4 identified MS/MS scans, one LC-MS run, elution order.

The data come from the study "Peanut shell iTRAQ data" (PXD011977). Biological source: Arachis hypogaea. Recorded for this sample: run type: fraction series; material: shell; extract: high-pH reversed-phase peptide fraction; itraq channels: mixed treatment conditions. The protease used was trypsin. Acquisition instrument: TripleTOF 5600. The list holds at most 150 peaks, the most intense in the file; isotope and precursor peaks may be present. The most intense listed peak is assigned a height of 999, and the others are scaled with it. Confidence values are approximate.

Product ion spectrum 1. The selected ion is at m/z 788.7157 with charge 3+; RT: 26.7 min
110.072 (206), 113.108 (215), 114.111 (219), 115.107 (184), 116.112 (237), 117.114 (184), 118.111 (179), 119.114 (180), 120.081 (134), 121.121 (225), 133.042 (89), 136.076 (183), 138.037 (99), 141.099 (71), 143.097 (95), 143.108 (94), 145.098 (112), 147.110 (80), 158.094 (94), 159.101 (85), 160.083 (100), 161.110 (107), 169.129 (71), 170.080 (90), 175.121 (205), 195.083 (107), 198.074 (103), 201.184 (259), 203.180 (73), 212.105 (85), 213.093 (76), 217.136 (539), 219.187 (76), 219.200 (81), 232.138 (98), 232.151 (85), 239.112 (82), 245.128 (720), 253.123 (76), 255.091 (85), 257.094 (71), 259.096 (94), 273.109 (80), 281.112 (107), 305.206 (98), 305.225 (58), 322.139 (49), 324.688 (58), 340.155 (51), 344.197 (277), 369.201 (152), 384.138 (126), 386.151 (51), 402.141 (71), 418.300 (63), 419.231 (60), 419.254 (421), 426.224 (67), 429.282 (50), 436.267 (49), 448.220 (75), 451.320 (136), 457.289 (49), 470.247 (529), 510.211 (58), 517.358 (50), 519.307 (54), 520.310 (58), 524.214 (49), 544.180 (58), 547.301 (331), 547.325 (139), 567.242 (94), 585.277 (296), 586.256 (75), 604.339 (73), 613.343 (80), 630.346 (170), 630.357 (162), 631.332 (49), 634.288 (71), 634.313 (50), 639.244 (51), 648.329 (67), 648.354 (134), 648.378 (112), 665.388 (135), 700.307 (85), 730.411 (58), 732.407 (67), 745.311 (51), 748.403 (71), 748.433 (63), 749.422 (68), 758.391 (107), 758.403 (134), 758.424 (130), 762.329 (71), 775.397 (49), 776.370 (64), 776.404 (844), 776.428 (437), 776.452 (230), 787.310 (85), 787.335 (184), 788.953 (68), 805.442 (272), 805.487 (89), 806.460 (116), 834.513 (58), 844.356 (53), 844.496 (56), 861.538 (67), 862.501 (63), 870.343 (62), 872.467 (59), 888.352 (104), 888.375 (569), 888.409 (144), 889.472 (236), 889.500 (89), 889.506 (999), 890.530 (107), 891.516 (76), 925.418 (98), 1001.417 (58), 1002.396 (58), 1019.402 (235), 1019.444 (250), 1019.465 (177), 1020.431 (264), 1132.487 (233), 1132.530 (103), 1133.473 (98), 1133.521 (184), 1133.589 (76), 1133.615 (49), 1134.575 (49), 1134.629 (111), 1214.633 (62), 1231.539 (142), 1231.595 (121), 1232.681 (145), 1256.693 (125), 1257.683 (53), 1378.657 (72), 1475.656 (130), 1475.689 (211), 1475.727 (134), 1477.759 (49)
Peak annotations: 175.121 -> y1, 232.138 -> y2, 369.201 -> y3, 470.247 -> y4, 585.277 -> y5, 700.307 -> y6, 888.375 -> y8, 1019.402 -> y9, 510.211 -> y9++, 1132.487 -> y10, 1231.595 -> y11, 1378.657 -> y12, 1475.689 -> y13, 419.254 -> b1, 547.325 -> b2, 648.354 -> b3, 776.428 -> b4, 889.506 -> b5, 1133.615 -> b7, 1232.681 -> b8, 158.094 -> y1-NH3, 1001.417 -> y9-H2O, 1002.396 -> y9-NH3, 630.346 -> b3-H2O, 631.332 -> b3-NH3, 758.403 -> b4-H2O, 872.467 -> b5-NH3, 344.197 -> int(PFV), 110.072 -> imm. H, 113.108 -> reporter, 114.111 -> reporter, 115.107 -> reporter, 116.112 -> reporter, 117.114 -> reporter, 118.111 -> reporter, 119.114 -> reporter, 121.121 -> reporter
ID: (+304.21)-NQTQIPFVIMTSDDTHGR
Probability: 0.99

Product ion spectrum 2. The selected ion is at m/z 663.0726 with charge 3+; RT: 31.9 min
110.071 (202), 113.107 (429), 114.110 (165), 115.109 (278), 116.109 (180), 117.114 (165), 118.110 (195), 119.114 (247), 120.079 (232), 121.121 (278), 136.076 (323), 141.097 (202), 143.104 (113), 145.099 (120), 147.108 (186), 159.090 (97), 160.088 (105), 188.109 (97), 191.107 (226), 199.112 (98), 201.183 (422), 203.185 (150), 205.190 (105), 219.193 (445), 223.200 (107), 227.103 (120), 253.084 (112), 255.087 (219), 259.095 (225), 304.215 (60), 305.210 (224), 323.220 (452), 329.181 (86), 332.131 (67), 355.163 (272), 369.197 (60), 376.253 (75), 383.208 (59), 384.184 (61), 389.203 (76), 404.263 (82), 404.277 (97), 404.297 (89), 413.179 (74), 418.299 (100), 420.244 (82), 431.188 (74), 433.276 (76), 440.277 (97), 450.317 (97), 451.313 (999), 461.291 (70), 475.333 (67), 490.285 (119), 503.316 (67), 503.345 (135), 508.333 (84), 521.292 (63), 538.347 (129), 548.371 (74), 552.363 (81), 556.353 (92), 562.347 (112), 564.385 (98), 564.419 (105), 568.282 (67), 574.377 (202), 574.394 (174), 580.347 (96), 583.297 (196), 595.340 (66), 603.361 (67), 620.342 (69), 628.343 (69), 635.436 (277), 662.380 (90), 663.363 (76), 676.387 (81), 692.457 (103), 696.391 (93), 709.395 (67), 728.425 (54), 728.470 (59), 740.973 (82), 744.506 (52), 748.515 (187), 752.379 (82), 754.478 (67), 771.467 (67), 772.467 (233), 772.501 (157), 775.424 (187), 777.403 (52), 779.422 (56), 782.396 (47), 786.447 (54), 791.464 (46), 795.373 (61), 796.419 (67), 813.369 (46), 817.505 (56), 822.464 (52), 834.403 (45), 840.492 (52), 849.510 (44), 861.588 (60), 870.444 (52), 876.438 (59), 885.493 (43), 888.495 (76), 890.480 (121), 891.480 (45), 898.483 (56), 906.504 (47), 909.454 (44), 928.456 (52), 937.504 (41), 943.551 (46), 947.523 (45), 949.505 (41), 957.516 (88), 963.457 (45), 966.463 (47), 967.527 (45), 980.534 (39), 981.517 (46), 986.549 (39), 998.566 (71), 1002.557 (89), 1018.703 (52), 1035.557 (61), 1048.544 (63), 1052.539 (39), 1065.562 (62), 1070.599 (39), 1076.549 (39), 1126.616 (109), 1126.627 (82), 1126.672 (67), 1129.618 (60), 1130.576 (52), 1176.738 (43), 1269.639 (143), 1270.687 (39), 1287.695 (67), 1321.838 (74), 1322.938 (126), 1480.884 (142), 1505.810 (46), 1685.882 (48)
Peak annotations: 451.313 -> y1, 635.436 -> y3, 748.515 -> y4, 861.588 -> y5, 404.277 -> b1, 503.345 -> b2, 574.377 -> b3, 772.467 -> b5, 998.566 -> b7, 1126.627 -> b8, 754.478 -> b5-H2O, 305.210 -> intact tag, 113.107 -> reporter, 114.110 -> reporter, 115.109 -> reporter, 116.109 -> reporter, 117.114 -> reporter, 118.110 -> reporter, 119.114 -> reporter, 121.121 -> reporter
ID: (+304.21)-VVAPTPEQIIAIK(+304.21)
Probability: 0.99

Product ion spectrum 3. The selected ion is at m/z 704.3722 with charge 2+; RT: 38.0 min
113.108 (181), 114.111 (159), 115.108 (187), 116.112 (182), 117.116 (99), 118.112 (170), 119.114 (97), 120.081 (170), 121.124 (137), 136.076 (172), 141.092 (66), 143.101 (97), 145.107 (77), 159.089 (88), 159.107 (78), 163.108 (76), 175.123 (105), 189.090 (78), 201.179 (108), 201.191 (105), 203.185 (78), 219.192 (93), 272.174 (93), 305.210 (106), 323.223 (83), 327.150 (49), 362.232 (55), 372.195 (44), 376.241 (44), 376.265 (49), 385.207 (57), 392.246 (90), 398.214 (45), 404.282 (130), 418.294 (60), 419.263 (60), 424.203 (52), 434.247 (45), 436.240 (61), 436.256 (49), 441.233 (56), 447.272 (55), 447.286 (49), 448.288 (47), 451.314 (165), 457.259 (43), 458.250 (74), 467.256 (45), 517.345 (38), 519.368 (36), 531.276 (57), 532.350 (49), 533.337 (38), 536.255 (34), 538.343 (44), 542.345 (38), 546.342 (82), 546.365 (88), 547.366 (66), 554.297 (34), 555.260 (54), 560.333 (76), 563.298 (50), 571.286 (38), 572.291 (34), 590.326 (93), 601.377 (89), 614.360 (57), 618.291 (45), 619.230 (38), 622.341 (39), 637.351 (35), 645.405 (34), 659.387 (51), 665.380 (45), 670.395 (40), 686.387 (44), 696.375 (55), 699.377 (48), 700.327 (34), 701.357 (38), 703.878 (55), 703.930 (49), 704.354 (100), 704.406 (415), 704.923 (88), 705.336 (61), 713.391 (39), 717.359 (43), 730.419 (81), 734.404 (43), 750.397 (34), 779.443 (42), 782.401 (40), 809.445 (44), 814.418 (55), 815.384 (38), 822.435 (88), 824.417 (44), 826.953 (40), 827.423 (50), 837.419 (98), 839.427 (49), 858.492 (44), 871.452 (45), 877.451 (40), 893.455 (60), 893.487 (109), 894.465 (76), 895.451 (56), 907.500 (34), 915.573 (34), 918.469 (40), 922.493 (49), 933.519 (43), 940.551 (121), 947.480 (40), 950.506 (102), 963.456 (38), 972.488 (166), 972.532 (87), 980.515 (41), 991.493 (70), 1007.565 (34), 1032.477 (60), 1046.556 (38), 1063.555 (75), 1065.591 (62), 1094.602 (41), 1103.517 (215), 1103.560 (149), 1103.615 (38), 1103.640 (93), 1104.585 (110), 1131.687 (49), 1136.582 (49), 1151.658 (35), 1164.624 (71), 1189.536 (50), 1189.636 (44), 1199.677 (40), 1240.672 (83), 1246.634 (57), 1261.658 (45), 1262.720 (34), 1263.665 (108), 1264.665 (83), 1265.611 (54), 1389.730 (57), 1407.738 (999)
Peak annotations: 272.174 -> y2, 458.250 -> y3, 871.452 -> y6, 436.240 -> y6++, 972.488 -> y7, 436.256 -> b1, 837.419 -> b4, 950.506 -> b5, 1136.582 -> b6, 441.233 -> y3-NH3, 554.297 -> y4-NH3, 159.089 -> imm. W, 305.210 -> intact tag, 113.108 -> reporter, 114.111 -> reporter, 115.108 -> reporter, 116.112 -> reporter, 117.116 -> reporter, 118.112 -> reporter, 119.114 -> reporter
ID: (+304.21)-MTWNLWPR
Probability: 0.90

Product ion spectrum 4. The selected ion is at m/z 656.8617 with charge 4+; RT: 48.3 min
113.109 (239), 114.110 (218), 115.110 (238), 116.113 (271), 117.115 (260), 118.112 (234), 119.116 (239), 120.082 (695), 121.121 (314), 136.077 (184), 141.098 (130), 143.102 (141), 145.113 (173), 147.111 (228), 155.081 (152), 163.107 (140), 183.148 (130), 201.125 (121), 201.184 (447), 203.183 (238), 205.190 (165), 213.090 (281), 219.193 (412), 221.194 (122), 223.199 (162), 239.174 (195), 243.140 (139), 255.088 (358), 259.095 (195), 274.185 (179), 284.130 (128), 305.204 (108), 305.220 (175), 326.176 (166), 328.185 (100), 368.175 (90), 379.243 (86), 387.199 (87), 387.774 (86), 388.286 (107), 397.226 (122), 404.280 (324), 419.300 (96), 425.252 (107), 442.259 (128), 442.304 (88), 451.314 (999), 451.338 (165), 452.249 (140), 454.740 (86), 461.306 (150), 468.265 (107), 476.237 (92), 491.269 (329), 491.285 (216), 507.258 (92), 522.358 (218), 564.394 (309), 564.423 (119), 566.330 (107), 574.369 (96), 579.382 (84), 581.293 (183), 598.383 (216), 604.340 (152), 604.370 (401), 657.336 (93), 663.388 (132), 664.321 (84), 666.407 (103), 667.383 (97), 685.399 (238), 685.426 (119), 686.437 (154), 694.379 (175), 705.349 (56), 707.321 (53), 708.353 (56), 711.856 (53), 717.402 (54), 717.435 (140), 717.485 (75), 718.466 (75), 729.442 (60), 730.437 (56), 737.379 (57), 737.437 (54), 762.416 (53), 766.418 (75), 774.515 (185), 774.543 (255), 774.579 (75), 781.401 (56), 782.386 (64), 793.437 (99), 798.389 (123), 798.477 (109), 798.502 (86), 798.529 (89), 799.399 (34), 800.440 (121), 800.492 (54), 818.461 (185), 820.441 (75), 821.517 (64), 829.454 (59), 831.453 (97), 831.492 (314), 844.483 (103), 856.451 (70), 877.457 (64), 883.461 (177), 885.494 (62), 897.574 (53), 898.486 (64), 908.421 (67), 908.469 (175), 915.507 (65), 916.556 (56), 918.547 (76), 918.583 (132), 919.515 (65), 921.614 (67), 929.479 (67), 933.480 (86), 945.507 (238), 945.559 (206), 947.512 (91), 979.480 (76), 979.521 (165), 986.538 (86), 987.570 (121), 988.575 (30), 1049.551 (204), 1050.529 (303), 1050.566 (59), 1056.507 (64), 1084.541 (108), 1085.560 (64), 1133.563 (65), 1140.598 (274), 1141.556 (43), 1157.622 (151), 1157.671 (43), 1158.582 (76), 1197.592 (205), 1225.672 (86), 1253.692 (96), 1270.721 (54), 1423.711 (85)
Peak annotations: 451.314 -> y1, 598.383 -> y2, 685.426 -> y3, 798.502 -> y4, 897.574 -> y5, 491.269 -> b2, 604.370 -> b3, 717.435 -> b4, 831.492 -> b5, 1157.622 -> b8, 945.507 -> y15-H2O++, 1140.598 -> b8-NH3, 1253.692 -> b9-NH3, 328.185 -> int(DLV), 113.109 -> reporter, 114.110 -> reporter, 115.110 -> reporter, 116.113 -> reporter, 117.115 -> reporter, 118.112 -> reporter, 119.116 -> reporter, 121.121 -> reporter
ID: (+304.21)-ADLINNPDLVATDAVISFK(+304.21)
Probability: 0.99
Probably co-isolated: (+304.21)-M(+15.99)ELVDAAFPLLK(+304.21), charge 3, m/z 657.71; its peaks: 581.293 -> b2, 694.379 -> b3, 774.543 -> y4, 793.437 -> b4, 908.469 -> b5